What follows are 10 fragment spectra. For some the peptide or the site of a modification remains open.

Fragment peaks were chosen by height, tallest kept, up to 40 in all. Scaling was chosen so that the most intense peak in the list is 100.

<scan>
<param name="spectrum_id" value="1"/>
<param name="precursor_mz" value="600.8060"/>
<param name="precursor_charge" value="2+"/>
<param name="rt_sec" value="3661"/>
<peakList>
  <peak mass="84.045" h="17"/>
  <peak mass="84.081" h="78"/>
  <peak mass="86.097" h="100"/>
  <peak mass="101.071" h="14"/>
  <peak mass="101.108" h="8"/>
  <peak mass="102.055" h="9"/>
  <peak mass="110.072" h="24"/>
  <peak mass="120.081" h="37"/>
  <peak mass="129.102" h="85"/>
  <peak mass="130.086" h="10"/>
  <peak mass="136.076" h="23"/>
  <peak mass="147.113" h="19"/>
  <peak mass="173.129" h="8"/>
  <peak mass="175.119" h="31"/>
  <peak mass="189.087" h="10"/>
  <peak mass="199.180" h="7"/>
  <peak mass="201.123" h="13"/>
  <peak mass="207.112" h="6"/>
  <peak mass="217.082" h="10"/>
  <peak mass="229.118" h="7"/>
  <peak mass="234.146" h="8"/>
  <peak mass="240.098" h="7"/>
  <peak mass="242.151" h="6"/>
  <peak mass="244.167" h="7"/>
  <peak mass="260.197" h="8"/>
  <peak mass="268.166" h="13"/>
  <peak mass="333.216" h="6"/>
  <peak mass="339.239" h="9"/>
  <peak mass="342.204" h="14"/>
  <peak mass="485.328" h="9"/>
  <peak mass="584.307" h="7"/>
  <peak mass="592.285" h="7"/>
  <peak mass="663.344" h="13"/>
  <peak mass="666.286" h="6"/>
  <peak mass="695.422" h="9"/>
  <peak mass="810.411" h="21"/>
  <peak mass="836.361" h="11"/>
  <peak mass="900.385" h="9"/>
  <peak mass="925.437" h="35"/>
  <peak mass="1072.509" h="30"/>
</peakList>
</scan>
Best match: KFDFSNLSSR, 0.99
Bond coverage: 5 of 9
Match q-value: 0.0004
Measured neutral mass: 1199.597 Da
Labelled peaks: 84.081 (imm K-NH3), 86.097 (imm L/I), 101.108 (a1), 120.081 (imm F), 175.119 (y1), 663.344 (y6), 810.411 (y7), 925.437 (y8), 1072.509 (y9)

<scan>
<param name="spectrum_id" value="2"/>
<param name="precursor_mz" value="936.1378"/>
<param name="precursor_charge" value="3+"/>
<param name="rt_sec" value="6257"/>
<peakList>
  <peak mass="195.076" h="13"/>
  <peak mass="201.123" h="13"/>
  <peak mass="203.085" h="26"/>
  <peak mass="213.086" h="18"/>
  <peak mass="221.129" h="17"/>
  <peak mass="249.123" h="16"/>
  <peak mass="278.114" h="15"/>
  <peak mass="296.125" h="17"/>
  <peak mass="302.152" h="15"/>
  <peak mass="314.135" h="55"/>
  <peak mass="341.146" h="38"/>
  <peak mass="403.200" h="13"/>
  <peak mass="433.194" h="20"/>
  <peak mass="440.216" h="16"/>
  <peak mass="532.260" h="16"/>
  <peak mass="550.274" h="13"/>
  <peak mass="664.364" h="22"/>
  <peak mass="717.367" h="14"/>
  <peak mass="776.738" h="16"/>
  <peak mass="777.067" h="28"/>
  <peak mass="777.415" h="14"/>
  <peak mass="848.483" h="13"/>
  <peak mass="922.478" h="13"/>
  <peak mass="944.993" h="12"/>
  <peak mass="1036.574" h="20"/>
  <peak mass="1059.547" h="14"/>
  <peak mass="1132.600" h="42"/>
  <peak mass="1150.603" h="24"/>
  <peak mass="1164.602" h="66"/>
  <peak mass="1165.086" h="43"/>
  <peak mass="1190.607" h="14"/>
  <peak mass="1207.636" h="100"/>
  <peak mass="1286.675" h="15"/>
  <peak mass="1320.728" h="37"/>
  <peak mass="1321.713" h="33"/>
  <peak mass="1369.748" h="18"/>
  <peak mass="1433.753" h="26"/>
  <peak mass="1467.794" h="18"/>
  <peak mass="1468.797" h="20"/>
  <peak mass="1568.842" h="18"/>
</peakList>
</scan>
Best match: ETTFPDQVQDLVFNLHM[Oxidation]ILSDTVK, 0.90
Bond coverage: 6 of 23
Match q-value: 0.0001
Measured neutral mass: 2805.392 Da
Labelled peaks: 213.086 (b2-H2O), 314.135 (b3-H2O), 341.146 (internal-PDQ), 440.216 (internal-PDQV), 532.260 (y5-NH3), 717.367 (y12^2), 922.478 (y8), 944.993 (y16^2), 1059.547 (y9), 1132.600 (y20-CH4SO^2), 1164.602 (y20^2), 1286.675 (y11), 1369.748 (y12-CH4SO), 1433.753 (y12)

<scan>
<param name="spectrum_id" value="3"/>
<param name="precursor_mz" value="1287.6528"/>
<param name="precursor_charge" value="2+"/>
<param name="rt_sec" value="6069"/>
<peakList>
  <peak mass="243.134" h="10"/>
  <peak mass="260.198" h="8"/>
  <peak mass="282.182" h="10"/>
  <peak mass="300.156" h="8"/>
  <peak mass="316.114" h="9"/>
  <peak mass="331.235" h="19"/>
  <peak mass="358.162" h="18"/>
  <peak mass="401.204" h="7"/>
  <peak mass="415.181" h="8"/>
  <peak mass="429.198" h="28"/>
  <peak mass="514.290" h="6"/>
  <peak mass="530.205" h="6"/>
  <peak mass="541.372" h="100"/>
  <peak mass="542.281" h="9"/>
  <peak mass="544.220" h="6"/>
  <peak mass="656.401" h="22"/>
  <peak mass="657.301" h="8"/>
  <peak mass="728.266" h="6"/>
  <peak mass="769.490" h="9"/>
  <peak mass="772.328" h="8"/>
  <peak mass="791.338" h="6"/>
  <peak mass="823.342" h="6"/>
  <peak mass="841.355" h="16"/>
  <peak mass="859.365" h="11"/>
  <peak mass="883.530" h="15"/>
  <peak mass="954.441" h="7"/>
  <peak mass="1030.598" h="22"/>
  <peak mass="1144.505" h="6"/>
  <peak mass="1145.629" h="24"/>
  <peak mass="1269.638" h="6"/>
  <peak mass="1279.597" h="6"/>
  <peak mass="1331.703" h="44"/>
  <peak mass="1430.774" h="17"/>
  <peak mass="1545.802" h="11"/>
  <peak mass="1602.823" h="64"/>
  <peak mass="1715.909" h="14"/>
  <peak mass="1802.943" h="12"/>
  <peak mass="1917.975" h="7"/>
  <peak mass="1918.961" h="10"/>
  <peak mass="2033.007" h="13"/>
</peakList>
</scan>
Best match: IEDALDDSIGDVWDFNLDPIALK, 0.90
Bond coverage: 19 of 22
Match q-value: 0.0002
Measured neutral mass: 2573.291 Da
Labelled peaks: 243.134 (b2), 260.198 (y2), 282.182 (internal-PIA), 300.156 (internal-DAL), 316.114 (internal-EDA), 331.235 (y3), 358.162 (b3), 401.204 (a4), 415.181 (internal-DALD), 429.198 (b4), 514.290 (a5), 541.372 (y5), 542.281 (b5), 656.401 (y6), 769.490 (y7), 841.355 (b8-H2O), 859.365 (b8), 883.530 (y8), 954.441 (b9-H2O), 1030.598 (y9), 1144.505 (b11), 1145.629 (y10), 1331.703 (y11), 1430.774 (y12), 1545.802 (y13), 1602.823 (y14), 1715.909 (y15), 1802.943 (y16), 1917.975 (y17), 2033.007 (y18)

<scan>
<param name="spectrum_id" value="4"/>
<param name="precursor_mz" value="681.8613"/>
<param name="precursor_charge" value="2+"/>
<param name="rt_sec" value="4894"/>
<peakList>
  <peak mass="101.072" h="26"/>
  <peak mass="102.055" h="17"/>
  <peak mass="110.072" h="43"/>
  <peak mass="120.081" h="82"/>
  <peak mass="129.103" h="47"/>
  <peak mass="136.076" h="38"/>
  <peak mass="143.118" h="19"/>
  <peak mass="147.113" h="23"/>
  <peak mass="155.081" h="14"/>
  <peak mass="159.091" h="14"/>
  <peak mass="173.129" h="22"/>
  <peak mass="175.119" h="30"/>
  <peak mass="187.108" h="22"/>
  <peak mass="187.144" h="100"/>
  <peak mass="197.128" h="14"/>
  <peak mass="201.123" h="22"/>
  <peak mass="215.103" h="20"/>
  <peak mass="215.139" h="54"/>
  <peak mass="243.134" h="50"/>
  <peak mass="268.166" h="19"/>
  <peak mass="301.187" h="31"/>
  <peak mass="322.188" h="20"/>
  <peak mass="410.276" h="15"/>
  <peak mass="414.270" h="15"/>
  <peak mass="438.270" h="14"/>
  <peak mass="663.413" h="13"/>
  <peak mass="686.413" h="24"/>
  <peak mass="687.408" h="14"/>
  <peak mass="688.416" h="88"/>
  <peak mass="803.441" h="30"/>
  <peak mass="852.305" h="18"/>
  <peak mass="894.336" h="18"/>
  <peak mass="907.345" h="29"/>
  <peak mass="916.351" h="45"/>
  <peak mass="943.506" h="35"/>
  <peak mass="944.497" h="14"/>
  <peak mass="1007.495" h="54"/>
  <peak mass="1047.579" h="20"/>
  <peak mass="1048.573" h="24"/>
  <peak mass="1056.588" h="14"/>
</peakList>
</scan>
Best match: ELIGM[Oxidation]DPVAVFR, 0.99
Bond coverage: 6 of 11
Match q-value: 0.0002
Measured neutral mass: 1361.708 Da
Labelled peaks: 102.055 (a1), 120.081 (imm F), 175.119 (y1), 215.139 (a2), 243.134 (b2), 268.166 (internal-PVA), 322.188 (y2), 688.416 (y6), 803.441 (y7), 943.506 (y9-CH4SO), 1007.495 (y9), 1056.588 (y10-CH4SO)

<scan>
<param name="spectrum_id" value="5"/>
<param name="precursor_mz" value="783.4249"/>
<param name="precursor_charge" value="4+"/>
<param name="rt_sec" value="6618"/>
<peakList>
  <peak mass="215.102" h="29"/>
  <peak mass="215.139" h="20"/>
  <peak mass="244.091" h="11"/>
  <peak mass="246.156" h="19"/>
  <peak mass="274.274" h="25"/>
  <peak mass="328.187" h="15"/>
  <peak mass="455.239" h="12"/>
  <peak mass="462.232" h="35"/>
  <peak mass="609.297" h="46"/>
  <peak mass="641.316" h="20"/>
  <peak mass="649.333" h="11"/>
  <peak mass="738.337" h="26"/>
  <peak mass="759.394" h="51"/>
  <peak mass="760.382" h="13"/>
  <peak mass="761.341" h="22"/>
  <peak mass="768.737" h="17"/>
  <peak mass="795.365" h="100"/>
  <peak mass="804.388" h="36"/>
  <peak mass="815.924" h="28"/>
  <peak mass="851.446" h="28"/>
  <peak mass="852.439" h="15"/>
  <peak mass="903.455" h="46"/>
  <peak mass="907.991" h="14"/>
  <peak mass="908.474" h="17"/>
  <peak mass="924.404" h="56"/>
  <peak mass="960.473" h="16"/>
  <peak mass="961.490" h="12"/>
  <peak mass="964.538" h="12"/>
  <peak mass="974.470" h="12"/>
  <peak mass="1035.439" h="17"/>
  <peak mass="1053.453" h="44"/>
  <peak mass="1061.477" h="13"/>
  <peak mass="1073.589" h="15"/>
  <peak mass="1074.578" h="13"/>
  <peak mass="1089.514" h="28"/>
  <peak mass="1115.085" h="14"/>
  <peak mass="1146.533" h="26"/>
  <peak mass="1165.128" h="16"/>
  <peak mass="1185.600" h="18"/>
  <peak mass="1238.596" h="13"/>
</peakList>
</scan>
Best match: DVLFSQLVETALLALGYSHSSAAQAQGIIK, 0.90
Bond coverage: 9 of 29
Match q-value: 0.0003
Measured neutral mass: 3129.670 Da
Labelled peaks: 215.102 (b2), 328.187 (b3), 759.394 (y15^2), 815.924 (y16^2), 851.446 (y17^2), 907.991 (y18^2), 964.538 (y19^2), 1073.589 (y11), 1115.085 (y22^2), 1185.600 (b11-H2O)

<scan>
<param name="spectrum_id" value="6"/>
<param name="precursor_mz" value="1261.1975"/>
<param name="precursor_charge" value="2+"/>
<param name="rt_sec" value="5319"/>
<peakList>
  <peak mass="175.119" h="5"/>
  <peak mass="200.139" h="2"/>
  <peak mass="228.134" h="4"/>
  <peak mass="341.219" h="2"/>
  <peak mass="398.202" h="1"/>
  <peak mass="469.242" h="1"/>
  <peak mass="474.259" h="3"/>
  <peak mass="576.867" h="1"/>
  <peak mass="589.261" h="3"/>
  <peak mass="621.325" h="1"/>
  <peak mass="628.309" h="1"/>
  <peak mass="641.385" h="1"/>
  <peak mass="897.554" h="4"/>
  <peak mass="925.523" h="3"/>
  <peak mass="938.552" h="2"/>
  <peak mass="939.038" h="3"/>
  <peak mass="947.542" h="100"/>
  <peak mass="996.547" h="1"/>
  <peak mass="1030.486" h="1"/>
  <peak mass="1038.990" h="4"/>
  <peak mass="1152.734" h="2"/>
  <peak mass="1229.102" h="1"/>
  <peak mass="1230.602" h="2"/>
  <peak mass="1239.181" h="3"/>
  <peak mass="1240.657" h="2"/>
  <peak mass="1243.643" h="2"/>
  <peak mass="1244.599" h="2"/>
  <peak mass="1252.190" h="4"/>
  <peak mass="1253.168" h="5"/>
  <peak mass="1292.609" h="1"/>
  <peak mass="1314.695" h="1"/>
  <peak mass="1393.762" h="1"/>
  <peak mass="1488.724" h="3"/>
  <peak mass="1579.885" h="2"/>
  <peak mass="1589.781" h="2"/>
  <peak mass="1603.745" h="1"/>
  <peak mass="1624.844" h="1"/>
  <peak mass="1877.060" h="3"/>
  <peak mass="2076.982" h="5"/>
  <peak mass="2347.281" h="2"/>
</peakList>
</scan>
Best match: VVGAWDPTVSVEEVRPQITALVR, 0.60
Measured neutral mass: 2520.380 Da
Labelled peaks: 175.119 (y1), 228.134 (internal-VGA), 628.309 (b6), 641.385 (y11^2), 897.554 (y8), 939.038 (y17-NH3^2), 947.542 (y17^2), 996.547 (y18-NH3^2), 1152.734 (y10), 1252.190 (prec-H2O^2), 1579.885 (y14-NH3), 1624.844 (b15), 1877.060 (y17-NH3), 2347.281 (b22)

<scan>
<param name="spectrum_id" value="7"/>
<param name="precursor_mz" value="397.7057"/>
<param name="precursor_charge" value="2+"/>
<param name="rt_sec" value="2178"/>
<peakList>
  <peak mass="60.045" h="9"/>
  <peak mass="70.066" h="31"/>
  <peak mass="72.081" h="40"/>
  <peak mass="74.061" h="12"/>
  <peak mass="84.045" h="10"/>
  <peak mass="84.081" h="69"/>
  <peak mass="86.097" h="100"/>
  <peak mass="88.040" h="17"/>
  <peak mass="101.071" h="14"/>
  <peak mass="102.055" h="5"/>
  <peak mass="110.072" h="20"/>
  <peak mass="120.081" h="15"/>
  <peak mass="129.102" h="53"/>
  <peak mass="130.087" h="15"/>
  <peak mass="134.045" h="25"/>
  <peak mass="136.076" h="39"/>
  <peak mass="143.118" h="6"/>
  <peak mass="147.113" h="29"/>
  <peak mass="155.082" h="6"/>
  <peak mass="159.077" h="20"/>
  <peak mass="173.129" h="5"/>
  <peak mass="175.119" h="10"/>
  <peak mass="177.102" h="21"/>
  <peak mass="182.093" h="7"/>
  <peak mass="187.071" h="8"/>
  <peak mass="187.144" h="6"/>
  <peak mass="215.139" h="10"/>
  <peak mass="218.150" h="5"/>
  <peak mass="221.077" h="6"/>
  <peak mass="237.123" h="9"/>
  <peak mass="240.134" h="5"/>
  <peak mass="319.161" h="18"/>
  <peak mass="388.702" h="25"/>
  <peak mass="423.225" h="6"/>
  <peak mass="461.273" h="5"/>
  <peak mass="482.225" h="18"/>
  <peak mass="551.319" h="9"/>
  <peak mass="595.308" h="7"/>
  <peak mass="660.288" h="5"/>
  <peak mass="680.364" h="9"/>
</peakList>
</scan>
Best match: QALYGDK, 0.99
Bond coverage: 4 of 6
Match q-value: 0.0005
Measured neutral mass: 793.397 Da
Labelled peaks: 84.045 (imm Q-NH3), 84.081 (imm K-NH3), 86.097 (imm L/I), 88.040 (imm D), 101.071 (a1), 129.102 (y1-H2O), 130.087 (y1-NH3), 136.076 (imm Y), 147.113 (y1), 182.093 (b2-H2O), 319.161 (y3), 388.702 (prec-H2O^2), 482.225 (y4), 595.308 (y5)

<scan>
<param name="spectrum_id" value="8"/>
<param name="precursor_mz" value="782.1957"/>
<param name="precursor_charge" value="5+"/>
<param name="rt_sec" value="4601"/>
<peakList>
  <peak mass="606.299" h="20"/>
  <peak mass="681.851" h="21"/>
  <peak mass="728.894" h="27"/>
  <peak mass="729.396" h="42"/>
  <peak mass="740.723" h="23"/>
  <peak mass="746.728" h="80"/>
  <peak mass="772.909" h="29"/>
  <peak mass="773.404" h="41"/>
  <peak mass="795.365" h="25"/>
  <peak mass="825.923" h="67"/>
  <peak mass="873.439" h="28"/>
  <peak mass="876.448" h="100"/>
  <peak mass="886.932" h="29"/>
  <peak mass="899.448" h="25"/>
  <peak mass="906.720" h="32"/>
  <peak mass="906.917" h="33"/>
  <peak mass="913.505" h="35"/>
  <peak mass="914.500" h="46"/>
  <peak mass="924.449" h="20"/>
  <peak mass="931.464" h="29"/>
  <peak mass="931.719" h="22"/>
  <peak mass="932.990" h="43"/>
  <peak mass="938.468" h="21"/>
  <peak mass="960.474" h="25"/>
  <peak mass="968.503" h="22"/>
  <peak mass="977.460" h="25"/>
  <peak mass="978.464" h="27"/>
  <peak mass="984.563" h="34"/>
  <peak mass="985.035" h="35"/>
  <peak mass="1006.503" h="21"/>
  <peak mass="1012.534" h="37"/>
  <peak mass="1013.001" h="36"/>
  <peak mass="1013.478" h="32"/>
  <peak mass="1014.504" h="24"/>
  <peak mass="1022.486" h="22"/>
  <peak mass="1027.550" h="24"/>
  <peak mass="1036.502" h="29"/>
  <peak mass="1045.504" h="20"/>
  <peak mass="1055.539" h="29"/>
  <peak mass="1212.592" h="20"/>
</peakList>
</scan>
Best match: ANVM[Oxidation]SSQLHSLTHFSDISALTGGTVHLDEDQNPIKK, 0.60
Measured neutral mass: 3905.942 Da
Labelled peaks: 825.923 (y15^2), 876.448 (y16^2), 932.990 (y17^2), 968.503 (y18^2), 977.460 (b18-H2O^2), 1013.478 (b19-NH3^2), 1022.486 (b29^3)

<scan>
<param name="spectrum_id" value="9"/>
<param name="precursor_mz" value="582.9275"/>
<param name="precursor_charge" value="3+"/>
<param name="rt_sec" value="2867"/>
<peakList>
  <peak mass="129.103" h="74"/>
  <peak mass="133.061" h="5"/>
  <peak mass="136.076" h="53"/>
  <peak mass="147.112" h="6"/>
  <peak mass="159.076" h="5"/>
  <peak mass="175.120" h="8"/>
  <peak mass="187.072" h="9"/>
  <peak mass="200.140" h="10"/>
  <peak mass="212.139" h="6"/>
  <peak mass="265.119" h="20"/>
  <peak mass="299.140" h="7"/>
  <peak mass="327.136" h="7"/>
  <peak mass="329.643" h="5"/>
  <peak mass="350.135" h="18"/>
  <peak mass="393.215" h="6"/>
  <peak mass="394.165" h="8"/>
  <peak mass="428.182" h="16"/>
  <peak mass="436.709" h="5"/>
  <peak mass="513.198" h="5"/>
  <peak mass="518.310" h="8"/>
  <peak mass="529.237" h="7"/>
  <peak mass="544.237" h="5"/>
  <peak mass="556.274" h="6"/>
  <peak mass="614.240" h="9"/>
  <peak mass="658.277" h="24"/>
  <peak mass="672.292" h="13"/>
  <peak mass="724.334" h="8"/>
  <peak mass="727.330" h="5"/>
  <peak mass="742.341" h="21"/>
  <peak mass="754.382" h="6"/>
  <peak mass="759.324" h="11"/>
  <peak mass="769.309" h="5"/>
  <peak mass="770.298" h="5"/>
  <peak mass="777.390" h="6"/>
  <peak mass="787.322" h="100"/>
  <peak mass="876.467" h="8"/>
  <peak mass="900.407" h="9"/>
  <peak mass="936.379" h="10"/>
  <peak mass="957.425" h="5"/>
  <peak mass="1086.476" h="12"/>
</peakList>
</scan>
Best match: LEGNM[Oxidation]NEALEYYER, 0.60
Measured neutral mass: 1745.761 Da
Labelled peaks: 136.076 (imm Y), 175.120 (y1), 436.709 (y6^2), 658.277 (y10-H2O^2), 759.324 (y5)

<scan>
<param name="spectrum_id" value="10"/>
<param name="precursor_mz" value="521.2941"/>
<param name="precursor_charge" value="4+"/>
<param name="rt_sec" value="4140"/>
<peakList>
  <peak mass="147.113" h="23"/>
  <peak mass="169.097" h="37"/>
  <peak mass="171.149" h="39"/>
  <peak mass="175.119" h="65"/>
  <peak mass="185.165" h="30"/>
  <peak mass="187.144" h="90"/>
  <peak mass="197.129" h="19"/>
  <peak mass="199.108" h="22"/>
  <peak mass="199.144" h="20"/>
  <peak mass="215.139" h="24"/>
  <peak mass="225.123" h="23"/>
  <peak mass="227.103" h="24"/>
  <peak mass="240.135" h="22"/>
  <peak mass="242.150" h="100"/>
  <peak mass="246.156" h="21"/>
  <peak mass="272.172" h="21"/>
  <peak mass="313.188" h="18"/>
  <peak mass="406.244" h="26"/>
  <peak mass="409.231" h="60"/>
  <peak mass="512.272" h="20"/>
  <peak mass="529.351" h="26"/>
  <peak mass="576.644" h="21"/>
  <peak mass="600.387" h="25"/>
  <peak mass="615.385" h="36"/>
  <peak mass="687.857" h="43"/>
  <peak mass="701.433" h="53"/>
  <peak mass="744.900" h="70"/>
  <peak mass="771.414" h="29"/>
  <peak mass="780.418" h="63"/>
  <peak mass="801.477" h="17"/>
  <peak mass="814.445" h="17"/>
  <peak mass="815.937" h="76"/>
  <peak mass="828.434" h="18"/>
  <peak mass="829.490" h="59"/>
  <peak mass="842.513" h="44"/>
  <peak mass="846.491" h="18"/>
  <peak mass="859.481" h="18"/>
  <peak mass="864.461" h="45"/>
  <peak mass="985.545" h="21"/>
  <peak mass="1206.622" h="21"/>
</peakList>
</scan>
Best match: IQIPAAPIREEAAAEIPHR, 0.90
Bond coverage: 8 of 18
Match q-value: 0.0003
Measured neutral mass: 2081.147 Da
Labelled peaks: 169.097 (internal-PA), 175.119 (y1), 225.123 (b2-NH3), 240.135 (internal-PAA), 242.150 (b2), 409.231 (y3), 576.644 (y16^3), 687.857 (y12-NH3^2), 744.900 (y13^2), 771.414 (y14-H2O^2), 780.418 (y14^2), 815.937 (y15^2), 864.461 (y8)

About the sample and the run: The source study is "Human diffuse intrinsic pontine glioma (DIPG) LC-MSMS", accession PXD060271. The sample material stems from Homo sapiens. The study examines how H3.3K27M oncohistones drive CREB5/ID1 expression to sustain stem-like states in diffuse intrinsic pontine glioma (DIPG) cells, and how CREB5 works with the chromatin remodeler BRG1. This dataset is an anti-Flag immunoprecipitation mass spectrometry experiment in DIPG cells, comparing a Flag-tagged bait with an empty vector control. Whole cell lysates pulled down with anti-Flag affinity gel; eluates run on SDS-PAGE, Coomassie-stained, all bands excised and in-gel digested; LC-MS/MS on Q Exactive HF; proteins searched against human UniProt at 1% FDR. Conditions of this sample: material: cells; extract: anti-Flag immunoprecipitation. Enzyme used for proteolysis: trypsin. These are HCD spectra acquired on Q Exactive HF.